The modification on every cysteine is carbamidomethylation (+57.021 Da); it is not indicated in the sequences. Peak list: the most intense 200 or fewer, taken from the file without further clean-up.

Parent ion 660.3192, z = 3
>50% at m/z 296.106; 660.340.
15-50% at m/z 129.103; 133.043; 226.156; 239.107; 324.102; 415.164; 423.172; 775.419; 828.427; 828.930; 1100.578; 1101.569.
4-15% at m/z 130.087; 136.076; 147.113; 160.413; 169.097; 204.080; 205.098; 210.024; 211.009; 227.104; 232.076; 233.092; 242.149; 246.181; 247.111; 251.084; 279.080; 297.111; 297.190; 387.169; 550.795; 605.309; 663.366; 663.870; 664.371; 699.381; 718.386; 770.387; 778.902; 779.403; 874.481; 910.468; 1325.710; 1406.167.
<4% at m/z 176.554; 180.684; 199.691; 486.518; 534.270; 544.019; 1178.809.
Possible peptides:
#1 CYVCAPKPEVGLACNLK (probable)
Modified residues: only the fixed ones
Formula: C85H139N23O25S3
Calculated mass: 1977.9475 Da
Mass error: -5.9 ppm
Precursor neutral mass: 1977.936 Da
Order taken from the database: C1-Y2, C4-A5, P6-K7, P8-E9, C14-L16
Peak labels: 129.10 y1-H2O | 130.09 y1-NH3 | 133.04 a1 | 136.08 imm(Y) | 147.11 y1 | 169.10 int. AP | 204.08 int. CA-CO | 226.16 int. PK | 227.10 int. PE | 232.08 int. CA | 242.15 int. GLA | 296.11 a2 | 297.11 a2 iso1 | 297.19 int. APK | 324.10 b2 | 423.17 b3 | 534.27 y4 | 550.80 y10(2+) | 605.31 y5 | 663.37 y12(2+) | 663.87 y12(2+) iso1 | 664.37 y12(2+) iso2 | 718.39 y6 | 770.39 y14-NH3(2+) | 775.42 y7 | 778.90 y14(2+) | 779.40 y14(2+) iso1 | 828.43 y15(2+) | 828.93 y15(2+) iso1 | 874.48 y8 | 1100.58 y10 | 1325.71 y12

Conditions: The digesting enzyme was trypsin. How were the spectra acquired? On Q Exactive, using HCD.